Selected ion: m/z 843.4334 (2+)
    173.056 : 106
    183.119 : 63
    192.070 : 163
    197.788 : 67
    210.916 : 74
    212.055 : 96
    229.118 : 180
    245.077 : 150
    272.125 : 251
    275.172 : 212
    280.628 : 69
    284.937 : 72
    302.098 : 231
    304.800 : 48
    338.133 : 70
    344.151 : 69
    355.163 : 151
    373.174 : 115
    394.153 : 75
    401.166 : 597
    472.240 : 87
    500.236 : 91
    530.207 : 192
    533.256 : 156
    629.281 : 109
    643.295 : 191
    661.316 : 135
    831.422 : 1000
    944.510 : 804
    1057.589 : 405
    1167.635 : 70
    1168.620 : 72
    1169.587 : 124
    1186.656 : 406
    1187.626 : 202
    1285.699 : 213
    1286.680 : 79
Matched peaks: nothing assigned
Interpretation: not identified

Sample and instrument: In terms of species, the sample is from Bacillus subtilis subsp. subtilis str. 168. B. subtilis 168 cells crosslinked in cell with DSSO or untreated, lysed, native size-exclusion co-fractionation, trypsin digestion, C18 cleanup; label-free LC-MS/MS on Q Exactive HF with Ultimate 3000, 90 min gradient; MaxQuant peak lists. Conditions of this sample: strain: 168. The proteins were cleaved with trypsin.